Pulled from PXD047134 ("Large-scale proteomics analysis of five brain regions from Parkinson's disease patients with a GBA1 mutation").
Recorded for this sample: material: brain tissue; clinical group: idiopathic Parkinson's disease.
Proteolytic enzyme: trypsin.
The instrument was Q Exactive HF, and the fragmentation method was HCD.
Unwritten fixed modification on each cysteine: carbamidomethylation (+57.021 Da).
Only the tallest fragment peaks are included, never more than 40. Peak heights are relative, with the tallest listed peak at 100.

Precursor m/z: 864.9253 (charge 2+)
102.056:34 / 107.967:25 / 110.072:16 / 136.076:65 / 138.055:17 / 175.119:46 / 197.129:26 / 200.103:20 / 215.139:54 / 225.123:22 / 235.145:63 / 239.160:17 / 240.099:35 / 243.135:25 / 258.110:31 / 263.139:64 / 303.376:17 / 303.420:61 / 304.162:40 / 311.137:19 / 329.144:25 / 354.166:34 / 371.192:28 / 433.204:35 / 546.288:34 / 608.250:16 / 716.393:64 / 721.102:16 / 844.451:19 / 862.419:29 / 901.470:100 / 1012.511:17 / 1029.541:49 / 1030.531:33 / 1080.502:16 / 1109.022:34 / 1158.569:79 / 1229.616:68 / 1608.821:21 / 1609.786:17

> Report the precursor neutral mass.
Multiplying (m/z − 1.00728) by 2 gives a neutral mass of 1727.836 Da.

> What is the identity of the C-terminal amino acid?
Arginine (R).

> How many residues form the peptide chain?
It has 15 residues.

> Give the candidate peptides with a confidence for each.
ELEQAEQGQGLLEER (prob. 99%)

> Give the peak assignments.
102.06 -> a1; 175.12 -> y1; 200.10 -> internal QA; 215.14 -> a2; 225.12 -> b2-18; 240.10 -> internal EQ-18; 243.14 -> b2; 258.11 -> internal EQ; 304.16 -> y2; 311.14 -> internal EQA-18; 329.14 -> internal EQA; 354.17 -> b3-18; 371.19 -> internal LEQ; 433.20 -> y3; 546.29 -> y4; 716.39 -> y6; 844.45 -> y7; 901.47 -> y8; 1012.51 -> y9-17; 1029.54 -> y9; 1158.57 -> y10; 1229.62 -> y11

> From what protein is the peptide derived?
Double C2-like domain-containing protein alpha (DOC2A, Q14183), residues 238 to 252.